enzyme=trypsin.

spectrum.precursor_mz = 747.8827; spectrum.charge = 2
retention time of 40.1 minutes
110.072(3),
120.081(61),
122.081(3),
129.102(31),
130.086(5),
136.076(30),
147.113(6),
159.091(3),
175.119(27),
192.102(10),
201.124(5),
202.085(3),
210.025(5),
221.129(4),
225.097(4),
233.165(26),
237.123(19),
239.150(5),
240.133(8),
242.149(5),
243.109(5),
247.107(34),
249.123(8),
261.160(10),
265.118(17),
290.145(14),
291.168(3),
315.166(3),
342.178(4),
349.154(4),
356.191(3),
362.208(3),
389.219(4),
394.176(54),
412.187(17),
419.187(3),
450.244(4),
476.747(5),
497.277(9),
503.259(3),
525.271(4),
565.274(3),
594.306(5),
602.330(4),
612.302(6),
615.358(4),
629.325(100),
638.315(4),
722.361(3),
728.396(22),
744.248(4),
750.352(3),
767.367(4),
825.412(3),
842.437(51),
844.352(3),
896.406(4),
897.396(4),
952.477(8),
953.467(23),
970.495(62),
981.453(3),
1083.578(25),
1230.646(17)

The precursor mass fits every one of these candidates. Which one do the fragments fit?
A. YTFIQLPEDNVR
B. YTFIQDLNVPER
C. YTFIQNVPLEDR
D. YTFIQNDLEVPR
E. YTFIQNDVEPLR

C, YTFIQNVPLEDR. b and y ions matched in the spectrum: 9 for A, 8 for B, 13 for C, 10 for D and 11 for E.

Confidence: very high, 99%
Fragment matches:
- imm F, 120.081
- imm Y, 136.076
- y(1), 175.119
- int. TF-CO, 221.129
- int. FI-CO, 233.165
- a(2), 237.123
- int. IQ, 242.149
- int. QN, 243.109
- b(2)-H2O, 247.107
- int. TF, 249.123
- int. FI, 261.160
- b(2), 265.118
- y(2), 290.145
- int. QNV, 342.178
- y(6)-NH3²⁺, 356.191
- int. TFI, 362.208
- int. FIQ, 389.219
- b(3)-H2O, 394.176
- b(3), 412.187
- y(3), 419.187
- y(8)-H2O²⁺, 476.747
- a(4), 497.277
- int. FIQN, 503.259
- b(4), 525.271
- y(5)-NH3, 612.302
- y(5), 629.325
- y(6), 728.396
- b(6)-NH3, 750.352
- b(6), 767.367
- y(7)-NH3, 825.412
- y(7), 842.437
- y(8)-H2O, 952.477
- y(8)-NH3, 953.467
- y(8), 970.495
- y(9), 1083.578
- y(10), 1230.646